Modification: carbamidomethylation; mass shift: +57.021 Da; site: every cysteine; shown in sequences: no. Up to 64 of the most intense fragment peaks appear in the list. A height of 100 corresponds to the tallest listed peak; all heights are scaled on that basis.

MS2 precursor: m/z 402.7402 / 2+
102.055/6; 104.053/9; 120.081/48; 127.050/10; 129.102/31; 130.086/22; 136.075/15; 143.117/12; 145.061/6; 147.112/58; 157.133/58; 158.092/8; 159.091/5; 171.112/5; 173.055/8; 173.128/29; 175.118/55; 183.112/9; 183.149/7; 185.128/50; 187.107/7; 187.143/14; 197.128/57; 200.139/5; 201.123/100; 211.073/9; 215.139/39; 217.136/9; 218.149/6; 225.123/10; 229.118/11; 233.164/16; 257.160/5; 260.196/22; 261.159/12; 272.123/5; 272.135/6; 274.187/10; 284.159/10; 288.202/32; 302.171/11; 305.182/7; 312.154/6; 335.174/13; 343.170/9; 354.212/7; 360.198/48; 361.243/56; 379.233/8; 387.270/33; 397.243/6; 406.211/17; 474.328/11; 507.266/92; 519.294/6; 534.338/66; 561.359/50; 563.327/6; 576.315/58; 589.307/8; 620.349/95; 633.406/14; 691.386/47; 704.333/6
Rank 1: LALFANR [98%]
Modifications: none; Calculated monoisotopic mass: 803.4654 Da; Precursor mass error: +0.6 ppm; Intensity explained: 34%; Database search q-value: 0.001
Peak annotations: Imm-F 120.081, a2 157.133, y1-17 158.092, y1 175.118, b2 185.128, y2-17 272.135, y3-17 343.170, y3 360.198, y4 507.266, y5 620.349, y6 691.386

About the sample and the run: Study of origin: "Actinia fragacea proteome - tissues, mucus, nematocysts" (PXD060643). Source organism: Actinia fragacea. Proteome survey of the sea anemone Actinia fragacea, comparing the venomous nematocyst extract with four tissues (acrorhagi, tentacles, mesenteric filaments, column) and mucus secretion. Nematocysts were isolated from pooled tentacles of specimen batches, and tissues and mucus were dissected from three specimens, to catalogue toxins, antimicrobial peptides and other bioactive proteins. Sample details: material: nematocysts; extract: SDT buffer protein extract, trypsin digest. The protein sample was treated with trypsin for digestion. The data come from Q Exactive HF.